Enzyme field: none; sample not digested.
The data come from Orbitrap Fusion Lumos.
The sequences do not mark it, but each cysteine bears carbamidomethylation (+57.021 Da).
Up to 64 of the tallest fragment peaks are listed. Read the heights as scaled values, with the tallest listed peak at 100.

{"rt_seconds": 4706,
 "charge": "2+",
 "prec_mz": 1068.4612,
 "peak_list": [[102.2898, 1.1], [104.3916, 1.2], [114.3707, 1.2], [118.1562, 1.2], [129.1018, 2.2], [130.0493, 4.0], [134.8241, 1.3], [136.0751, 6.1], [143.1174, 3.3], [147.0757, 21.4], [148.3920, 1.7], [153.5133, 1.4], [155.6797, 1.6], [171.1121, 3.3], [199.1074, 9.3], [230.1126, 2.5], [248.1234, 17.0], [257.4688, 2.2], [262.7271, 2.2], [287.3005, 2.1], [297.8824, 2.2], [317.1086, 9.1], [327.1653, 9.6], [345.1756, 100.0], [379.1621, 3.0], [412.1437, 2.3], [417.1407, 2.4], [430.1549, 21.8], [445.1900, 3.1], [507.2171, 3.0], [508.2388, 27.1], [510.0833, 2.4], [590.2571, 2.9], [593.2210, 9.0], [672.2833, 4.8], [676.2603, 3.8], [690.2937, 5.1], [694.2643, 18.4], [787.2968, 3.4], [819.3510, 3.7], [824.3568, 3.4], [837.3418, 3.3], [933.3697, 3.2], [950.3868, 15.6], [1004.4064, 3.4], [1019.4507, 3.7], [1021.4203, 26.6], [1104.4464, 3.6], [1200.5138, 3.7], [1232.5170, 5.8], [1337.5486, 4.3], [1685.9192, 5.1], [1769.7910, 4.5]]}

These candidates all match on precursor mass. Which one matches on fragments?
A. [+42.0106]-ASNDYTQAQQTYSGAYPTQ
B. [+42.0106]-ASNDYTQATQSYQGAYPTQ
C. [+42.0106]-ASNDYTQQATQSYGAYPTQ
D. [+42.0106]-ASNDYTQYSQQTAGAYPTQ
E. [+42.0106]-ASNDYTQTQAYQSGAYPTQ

Candidate C. Tally of matched b and y ions: 8 for A, 7 for B, 10 for C, 7 for D and 7 for E.

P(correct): 99%
Annotated peaks: 130.05: y1-NH3, 136.08: imm Y, 147.08: y1, 171.11: int PT-CO, 199.11: int PT, 230.11: y2-H2O, 248.12: y2, 317.11: int SND, 327.17: y3-H2O, 345.18: y3, 379.16: int QSY, 412.14: b4-H2O, 430.15: b4, 508.24: y4, 593.22: b5, 676.26: b6-H2O, 694.26: b6, 950.39: b8, 1021.42: b9, 1104.45: b10-H2O, 1232.52: b11-H2O, 1337.55: b12